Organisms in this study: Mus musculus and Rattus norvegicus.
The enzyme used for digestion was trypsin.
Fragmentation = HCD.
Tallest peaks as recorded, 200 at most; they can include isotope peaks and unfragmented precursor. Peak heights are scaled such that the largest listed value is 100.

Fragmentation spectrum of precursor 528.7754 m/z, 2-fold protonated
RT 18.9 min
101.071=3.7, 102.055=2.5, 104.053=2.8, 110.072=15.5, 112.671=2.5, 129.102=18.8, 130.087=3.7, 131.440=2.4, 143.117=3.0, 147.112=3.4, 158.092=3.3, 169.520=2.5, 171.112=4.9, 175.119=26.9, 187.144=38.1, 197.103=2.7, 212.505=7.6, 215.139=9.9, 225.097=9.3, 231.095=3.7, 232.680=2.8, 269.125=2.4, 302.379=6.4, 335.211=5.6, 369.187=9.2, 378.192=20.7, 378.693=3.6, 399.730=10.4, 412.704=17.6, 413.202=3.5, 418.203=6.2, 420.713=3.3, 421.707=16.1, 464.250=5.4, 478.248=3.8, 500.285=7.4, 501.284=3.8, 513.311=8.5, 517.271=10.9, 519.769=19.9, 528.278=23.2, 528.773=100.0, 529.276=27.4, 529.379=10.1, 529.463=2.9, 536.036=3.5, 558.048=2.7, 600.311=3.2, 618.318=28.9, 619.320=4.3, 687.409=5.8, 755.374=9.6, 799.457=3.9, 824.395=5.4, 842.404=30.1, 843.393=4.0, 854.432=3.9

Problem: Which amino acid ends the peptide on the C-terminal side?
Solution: R, arginine.

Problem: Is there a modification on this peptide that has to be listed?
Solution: No modification to report.

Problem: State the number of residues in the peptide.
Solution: It has 9 residues.

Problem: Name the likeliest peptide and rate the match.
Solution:
1. TLSHTVQDR, 0.99

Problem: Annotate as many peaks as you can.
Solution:
101.071  immonium Q
110.072  immonium H
158.092  y1-NH3
175.119  y1
187.144  a2
197.103  internal SH-CO
215.139  b2
225.097  internal SH
369.187  y6-H2O++
378.192  y6++
378.693  y6++ isotope
412.704  y7-H2O++
413.202  y7-H2O++ isotope
418.203  y3
421.707  y7++
478.248  y8++
517.271  y4
519.769  parent-H2O++
528.773  parent++
529.276  parent++ isotope
600.311  y5-H2O
618.318  y5
619.320  y5 isotope
755.374  y6
824.395  y7-H2O
842.404  y7
843.393  y7 isotope